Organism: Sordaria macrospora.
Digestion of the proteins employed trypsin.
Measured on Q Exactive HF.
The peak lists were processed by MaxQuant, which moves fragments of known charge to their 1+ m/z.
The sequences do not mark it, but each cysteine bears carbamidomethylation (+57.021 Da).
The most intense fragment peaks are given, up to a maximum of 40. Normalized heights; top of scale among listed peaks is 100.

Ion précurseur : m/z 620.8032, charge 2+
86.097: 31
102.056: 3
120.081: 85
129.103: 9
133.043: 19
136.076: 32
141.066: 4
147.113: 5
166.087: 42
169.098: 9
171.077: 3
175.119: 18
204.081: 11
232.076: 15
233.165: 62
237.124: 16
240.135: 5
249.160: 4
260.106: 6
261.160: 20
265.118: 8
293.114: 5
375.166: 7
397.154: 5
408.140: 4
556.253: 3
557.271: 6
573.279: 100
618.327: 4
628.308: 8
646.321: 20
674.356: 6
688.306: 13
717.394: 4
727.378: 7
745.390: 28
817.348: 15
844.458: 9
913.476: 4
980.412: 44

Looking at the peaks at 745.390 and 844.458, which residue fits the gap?
A difference of 99.068 is observed; it matches valine (V), residue mass 99.068.

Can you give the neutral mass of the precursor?
Multiplying (m/z − 1.00728) by 2 gives a neutral mass of 1239.592 Da.

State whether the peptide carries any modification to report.
No.

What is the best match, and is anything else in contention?
1. APYGGSLVVCAF [99%]

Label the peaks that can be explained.
86.097	imm L/I
120.081	imm F
133.043	imm C(cam)
136.076	imm Y
166.087	y1+
169.098	b2+
204.081	int CA-CO
232.076	int CA
237.124	y2+
260.106	int VC
375.166	int PYGG
397.154	y3+
618.327	a7+
628.308	b7-H2O+
646.321	b7+
717.394	a8+
727.378	b8-H2O+
745.390	b8+
844.458	b9+

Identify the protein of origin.
2-isopropylmalate synthase (SMACR_05453, A0A8S8ZLV2), residues 329 to 340.

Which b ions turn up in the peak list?
b2, b7, b8 and b9.